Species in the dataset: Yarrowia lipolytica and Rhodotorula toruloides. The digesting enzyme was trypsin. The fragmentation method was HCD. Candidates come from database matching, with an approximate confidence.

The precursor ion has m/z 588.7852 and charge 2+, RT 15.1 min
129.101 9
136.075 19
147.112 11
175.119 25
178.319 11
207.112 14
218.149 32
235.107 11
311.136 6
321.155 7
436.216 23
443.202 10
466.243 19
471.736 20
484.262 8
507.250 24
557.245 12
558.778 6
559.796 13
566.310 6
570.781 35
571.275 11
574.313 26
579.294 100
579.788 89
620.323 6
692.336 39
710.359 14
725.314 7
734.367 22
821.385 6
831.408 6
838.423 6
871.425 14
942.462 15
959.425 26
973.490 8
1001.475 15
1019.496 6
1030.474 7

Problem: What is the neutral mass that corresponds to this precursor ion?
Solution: In daltons, 1175.556, from (m/z − 1.00728) × 2.

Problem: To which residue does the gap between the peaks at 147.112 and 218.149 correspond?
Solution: It works out to 71.037, which fits alanine (A) (residue mass 71.037).

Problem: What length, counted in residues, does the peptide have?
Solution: Length: 11 residues.

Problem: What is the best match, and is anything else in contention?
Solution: YAAHNISSDAK
Assignment confidence: firm
Close rivals: n/a

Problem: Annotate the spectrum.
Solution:
129.101,y1-H2O
136.075,imm(Y)
147.112,y1
207.112,a2
218.149,y2
235.107,b2
436.216,y8 2+
443.202,b4
471.736,y9 2+
557.245,b5
620.323,y6
734.367,y7
871.425,y8
942.462,y9
959.425,b9

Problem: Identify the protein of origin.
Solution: FGENESH: predicted gene_1.535 protein (FGENESH: predicted gene_1.535, A0A0K3C4U7, Rhodotorula toruloides), residues 123 to 133; it is shared, with other genes numbering 2.

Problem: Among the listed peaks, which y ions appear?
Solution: y1, y2, y6, y7, y8 and y9.

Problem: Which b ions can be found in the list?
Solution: b2, b4, b5 and b9.